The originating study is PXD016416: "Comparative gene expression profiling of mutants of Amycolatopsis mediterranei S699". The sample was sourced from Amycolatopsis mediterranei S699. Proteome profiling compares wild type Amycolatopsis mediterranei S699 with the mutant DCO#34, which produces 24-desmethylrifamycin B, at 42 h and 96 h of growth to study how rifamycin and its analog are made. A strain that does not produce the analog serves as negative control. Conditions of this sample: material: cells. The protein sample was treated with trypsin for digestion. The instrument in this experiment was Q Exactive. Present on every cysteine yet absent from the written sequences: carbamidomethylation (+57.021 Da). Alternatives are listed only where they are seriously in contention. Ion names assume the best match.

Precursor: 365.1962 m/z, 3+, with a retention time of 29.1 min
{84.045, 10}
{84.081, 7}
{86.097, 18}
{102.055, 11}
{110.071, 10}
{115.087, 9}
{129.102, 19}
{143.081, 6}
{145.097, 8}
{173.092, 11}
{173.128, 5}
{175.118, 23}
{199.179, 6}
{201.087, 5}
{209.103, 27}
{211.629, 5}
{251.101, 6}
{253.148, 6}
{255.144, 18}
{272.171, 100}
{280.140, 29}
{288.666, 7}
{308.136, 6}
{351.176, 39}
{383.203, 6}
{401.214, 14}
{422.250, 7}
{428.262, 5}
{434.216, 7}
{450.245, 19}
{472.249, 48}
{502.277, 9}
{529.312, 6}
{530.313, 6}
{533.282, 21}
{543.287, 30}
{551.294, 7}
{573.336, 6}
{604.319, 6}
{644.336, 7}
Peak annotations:
84.045 immonium E-H2O
102.055 immonium E
110.071 immonium H
115.087 int(AA-CO)
143.081 int(AA)
145.097 int(TA-CO)
173.092 int(TA)
175.118 y1
201.087 int(AE)
209.103 b2
255.144 y2-NH3
272.171 y2
280.140 b3
351.176 b4
383.203 y3-H2O
401.214 y3
422.250 a5
450.245 b5
472.249 y4
533.282 b6-H2O
543.287 y5
551.294 b6
604.319 b7-H2O
644.336 y6
Match: AHAAVTAAEPR [99%]
Modifications: none
Elemental formula: C46H76N16O15
Monoisotopic mass: 1092.5676 Da
Error: -0.8 ppm
Intensity explained: 79%
Backbone bonds with an ion: 9 of 10
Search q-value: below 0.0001
From protein: DUF885 domain-containing protein (RAM_11845, A0A9R0U7N8)
Residues: 50-60
Taxon: Amycolatopsis mediterranei
Order not fixed by the main ion series: A1-H2